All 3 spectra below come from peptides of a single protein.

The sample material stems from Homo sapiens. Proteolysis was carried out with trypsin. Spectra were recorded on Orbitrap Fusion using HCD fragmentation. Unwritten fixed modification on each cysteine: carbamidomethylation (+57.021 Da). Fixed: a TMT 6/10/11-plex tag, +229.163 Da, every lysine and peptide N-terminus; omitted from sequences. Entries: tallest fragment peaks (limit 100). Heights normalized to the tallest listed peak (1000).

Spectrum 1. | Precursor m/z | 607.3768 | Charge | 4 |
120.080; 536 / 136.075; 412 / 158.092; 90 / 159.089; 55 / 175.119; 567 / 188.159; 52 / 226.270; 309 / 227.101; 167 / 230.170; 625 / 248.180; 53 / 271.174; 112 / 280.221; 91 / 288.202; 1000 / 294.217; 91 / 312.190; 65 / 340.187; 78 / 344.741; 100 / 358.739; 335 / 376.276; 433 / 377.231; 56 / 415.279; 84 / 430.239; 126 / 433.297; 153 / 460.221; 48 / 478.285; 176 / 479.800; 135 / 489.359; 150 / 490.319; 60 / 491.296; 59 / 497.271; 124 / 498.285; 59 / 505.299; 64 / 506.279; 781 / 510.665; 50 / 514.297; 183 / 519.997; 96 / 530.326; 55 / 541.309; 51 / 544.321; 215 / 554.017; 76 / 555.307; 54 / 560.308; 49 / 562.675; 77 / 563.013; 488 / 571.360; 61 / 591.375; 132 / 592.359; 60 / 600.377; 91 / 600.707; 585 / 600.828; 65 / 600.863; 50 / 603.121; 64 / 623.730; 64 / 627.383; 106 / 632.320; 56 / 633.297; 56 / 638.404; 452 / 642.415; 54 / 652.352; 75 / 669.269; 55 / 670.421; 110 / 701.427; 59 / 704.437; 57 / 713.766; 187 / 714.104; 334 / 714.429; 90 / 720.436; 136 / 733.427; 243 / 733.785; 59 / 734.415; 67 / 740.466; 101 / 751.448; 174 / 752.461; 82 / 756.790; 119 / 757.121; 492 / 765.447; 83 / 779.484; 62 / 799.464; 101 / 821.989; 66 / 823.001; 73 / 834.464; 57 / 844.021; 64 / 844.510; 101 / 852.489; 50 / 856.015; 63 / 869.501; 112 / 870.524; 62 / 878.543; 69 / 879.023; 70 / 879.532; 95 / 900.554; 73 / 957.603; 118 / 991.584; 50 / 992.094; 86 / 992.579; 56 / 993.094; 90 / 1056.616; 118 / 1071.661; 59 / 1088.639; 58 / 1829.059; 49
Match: KEIEELKELLPEIR
Estimated probability: 99%
Peak assignments: 158.092 [y1-NH3], 175.119 [y1], 230.170 [tag ion], 271.174 [y2-NH3], 288.202 [y2], 294.217 [b1++], 340.187 [LPE internal], 358.739 [b2++], 415.279 [b3++], 479.800 [b4++], 497.271 [y4-NH3], 514.297 [y4], 519.997 [b7+++], 544.321 [b5++], 563.013 [b8+++], 592.359 [b6-NH3++], 600.707 [b9+++], 600.863 [b6++], 603.121 [parent-NH3++++], 627.383 [y5], 638.404 [b10+++], 670.421 [y9++], 713.766 [b12+++], 714.104 [b12+++ M+1], 740.466 [y6], 779.484 [b7++], 799.464 [y11++], 844.021 [b8++], 852.489 [y7-NH3], 856.015 [y12++], 869.501 [y7], 900.554 [b9++]

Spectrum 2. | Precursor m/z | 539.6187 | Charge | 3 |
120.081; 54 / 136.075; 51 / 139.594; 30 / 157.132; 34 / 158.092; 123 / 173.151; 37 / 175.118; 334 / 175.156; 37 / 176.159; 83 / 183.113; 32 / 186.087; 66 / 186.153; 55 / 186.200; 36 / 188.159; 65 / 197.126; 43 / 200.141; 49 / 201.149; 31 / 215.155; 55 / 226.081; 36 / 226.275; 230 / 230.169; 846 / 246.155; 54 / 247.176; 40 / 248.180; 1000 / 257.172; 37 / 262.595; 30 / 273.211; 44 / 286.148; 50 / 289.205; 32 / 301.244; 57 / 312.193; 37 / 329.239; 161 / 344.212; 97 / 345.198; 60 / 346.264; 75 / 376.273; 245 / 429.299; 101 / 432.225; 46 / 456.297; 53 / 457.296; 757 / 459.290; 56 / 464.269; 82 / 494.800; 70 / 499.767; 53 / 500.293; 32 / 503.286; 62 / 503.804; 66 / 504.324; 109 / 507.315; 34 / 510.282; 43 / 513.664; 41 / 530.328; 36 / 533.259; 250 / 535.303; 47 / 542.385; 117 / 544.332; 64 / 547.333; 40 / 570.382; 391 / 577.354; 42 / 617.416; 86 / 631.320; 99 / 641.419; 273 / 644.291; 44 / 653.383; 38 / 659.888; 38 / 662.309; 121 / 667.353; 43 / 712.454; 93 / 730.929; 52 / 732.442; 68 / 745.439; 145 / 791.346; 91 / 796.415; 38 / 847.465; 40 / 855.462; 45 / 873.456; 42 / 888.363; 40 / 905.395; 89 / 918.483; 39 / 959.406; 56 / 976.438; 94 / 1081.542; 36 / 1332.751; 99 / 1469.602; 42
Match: VQIAANEETQER
Estimated probability: 99%
Peak assignments: 158.092 [y1-NH3], 175.118 [y1], 230.169 [tag ion], 286.148 [y2-H2O], 301.244 [a1], 329.239 [b1], 429.299 [a2], 432.225 [y3], 457.296 [b2], 533.259 [y4], 542.385 [a3], 570.382 [b3], 641.419 [b4], 644.291 [y5-H2O], 662.309 [y5], 712.454 [b5], 791.346 [y6], 888.363 [y7-NH3], 905.395 [y7], 959.406 [y8-NH3], 976.438 [y8]

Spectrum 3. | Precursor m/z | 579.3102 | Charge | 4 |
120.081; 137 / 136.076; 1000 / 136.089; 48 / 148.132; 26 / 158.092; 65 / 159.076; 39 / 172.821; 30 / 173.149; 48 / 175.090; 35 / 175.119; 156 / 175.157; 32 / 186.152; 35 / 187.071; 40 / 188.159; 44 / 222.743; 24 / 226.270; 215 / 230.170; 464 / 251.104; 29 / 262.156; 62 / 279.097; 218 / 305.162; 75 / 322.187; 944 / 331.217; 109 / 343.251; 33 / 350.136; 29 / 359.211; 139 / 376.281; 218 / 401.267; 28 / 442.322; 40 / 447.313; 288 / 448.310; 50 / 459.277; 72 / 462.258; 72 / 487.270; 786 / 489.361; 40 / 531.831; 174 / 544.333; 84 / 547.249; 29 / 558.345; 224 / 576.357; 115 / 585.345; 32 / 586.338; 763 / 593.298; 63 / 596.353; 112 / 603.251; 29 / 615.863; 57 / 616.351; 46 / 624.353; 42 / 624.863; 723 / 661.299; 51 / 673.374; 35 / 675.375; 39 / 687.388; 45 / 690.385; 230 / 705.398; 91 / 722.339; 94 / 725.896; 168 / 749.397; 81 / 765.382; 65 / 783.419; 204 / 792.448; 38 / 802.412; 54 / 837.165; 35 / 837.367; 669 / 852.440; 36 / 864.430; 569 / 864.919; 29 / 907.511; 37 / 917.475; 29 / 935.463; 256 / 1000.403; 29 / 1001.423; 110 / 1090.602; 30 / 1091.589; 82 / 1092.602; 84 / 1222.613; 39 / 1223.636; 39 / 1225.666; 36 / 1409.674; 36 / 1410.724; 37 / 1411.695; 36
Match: EQVYDAMGEKEEAK
Estimated probability: 99%
Peak assignments: 136.076 [imm(Y)], 159.076 [DA-CO internal], 187.071 [DA internal], 230.170 [tag ion], 251.104 [YD-CO internal], 279.097 [YD internal], 331.217 [a1], 350.136 [YDA internal], 359.211 [b1], 376.281 [y1], 447.313 [y2], 459.277 [a2], 487.270 [b2], 531.831 [y5++], 544.333 [GEK internal], 558.345 [a3], 576.357 [y3], 586.338 [b3], 596.353 [y6++], 615.863 [y7-H2O++], 616.351 [y7-NH3++], 624.863 [y7++], 673.374 [GEKE internal], 687.388 [y4-H2O], 690.385 [y8++], 705.398 [y4], 725.896 [y9++], 749.397 [b4], 783.419 [y10++], 864.430 [b5], 935.463 [b6]

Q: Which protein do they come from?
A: Nuclear autoantigenic sperm protein (NASP, P49321).

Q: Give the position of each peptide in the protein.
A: EQVYDAMGEKEEAK (145-158), VQIAANEETQER (456-467), KEIEELKELLPEIR (637-650).

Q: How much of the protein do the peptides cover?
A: That is 40 of 788 residues, so 5%.